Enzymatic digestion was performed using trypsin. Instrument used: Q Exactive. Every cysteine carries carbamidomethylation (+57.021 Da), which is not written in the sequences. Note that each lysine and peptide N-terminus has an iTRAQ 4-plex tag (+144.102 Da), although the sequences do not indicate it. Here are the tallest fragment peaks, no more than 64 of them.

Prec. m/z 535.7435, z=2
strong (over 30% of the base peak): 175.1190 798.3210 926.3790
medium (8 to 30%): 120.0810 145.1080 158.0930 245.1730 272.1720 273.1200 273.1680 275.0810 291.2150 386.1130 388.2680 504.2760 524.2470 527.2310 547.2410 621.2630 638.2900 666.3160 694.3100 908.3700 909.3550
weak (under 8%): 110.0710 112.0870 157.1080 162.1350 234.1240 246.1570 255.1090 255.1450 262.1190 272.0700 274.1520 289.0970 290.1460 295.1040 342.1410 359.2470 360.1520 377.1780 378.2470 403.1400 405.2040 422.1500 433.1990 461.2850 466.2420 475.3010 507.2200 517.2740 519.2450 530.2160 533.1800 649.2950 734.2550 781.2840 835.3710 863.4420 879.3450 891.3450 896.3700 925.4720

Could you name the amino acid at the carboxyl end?
That is arginine (R).

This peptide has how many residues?
It has 7 residues.

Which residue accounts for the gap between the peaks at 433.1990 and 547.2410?
The gap is 114.0420, which matches asparagine (N), residue mass 114.0429.

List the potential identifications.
{"QCNFSDR": "confident"}

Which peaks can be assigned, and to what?
112.0870 is imm R-NH3 | 120.0810 is imm F | 145.1080 is tag ion | 157.1080 is y1-H2O | 158.0930 is y1-NH3 | 175.1190 is y1 | 234.1240 is internal NF-CO | 245.1730 is a1 | 262.1190 is internal NF | 273.1200 is y2-NH3 | 273.1680 is b1 | 275.0810 is internal CN | 290.1460 is y2 | 360.1520 is y3-NH3 | 377.1780 is y3 | 405.2040 is a2 | 422.1500 is internal CNF | 433.1990 is b2 | 507.2200 is y4-NH3 | 519.2450 is a3 | 524.2470 is y4 | 527.2310 is prec-NH3^2+ | 530.2160 is b3-NH3 | 547.2410 is b3 | 621.2630 is y5-NH3 | 638.2900 is y5 | 666.3160 is a4 | 694.3100 is b4 | 798.3210 is y6 | 879.3450 is b6-NH3 | 896.3700 is b6

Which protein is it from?
Dynein axonemal intermediate chain 2 (Dnai2, A2AC93), residues 17 to 23.

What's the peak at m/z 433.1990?
The ion observed at m/z 433.1990 is b2. It represents the first 2 residues (QC), charge 1+.

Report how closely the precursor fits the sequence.
Calculation gives m/z 535.7439, hence an error of -0.8 ppm.